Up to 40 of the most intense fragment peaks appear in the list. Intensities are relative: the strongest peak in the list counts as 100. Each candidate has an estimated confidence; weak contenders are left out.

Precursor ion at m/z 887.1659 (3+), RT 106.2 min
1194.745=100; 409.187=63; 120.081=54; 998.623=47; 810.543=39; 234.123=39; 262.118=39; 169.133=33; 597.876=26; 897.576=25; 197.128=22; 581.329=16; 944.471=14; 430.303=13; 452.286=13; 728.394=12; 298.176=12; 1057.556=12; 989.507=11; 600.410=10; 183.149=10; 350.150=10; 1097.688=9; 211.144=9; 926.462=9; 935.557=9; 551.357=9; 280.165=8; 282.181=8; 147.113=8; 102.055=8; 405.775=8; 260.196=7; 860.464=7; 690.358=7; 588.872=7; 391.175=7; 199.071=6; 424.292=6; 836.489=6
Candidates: {"NFFPIAGLEFSELPVTSPLGIAVIK": "99%"}
Modifications: none | Chemical formula: C128H199N27O34 | Monoisotopic mass: 2658.4673 Da | Precursor mass error: +3.2 ppm | Share of listed intensity explained: 89% | Bond coverage: 14 of 24 | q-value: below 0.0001 | Protein match: DmX-like protein 2 (Dmxl2, Q8BPN8) | Protein's organism: Mus musculus
Matched peaks: imm. E (102.06), imm. F (120.08), y1 (147.11), internal PV-CO (169.13), internal PI-CO (183.15), internal PV (197.13), internal PI (211.14), a2 (234.12), y2 (260.20), b2 (262.12), internal PVT-H2O (280.17), internal PIA (282.18), internal PVT (298.18), b3-H2O (391.18), y8(2+) (405.78), b3 (409.19), y4 (430.30), internal PIAGL (452.29), internal PLGIAV (551.36), internal PIAGLE (581.33), y12-H2O(2+) (588.87), y12(2+) (597.88), y6 (600.41), b6 (690.36), y8 (810.54), b8 (860.46), y9 (897.58), b9 (989.51), y10 (998.62), y11 (1097.69), y12 (1194.75)

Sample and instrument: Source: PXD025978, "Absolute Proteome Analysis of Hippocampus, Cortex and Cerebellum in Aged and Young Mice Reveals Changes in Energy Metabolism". Organism of origin: Mus musculus. Conditions of this sample: strain: C57BL/10J; extract: SDS lysate, MED FASP LysC and trypsin digest. The protein sample was treated with trypsin for digestion. MS instrument: Q Exactive HF | fragmentation: HCD.